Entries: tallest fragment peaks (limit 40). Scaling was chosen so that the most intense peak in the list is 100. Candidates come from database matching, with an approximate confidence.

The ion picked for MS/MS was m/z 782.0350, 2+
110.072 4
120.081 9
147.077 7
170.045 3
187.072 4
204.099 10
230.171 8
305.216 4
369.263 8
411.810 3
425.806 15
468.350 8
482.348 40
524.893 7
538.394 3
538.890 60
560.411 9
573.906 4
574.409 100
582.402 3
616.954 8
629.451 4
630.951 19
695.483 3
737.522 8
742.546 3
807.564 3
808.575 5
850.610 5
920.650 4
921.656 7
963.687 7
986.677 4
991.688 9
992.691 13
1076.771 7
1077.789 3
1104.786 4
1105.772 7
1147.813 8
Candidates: {"[+304.2071]-K[+304.2071]LLLAIVGQ": 0.99}
Molecular formula: C61[13C]14H133N13[15N]4O17
Mass error: +8.8 ppm
Bond coverage: 8 of 8
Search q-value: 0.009
Observed mass: 1562.055 Da
Stretches of unproven order: none
Fragment ions: y1 +Q = 147.077 | y2 +G = 204.099 | b1 +[+304.2071]-K[+304.2071] = 737.522 | b2 +L = 850.610 | b3 +L = 963.687 | b4 +L = 1076.771 | b4^2+ = 538.890 | b5 +A = 1147.813 | b5^2+ = 574.409 | b6^2+ +I = 630.951 | y2-NH3 = 187.072 | cleaved tag = 305.216

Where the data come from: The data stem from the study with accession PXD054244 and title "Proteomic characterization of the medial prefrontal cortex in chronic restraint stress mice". Taxonomy: Mus musculus. The sample: material: medial prefrontal cortex. Protein cleavage by trypsin. Tandem mass spectra were obtained on Orbitrap Fusion Lumos.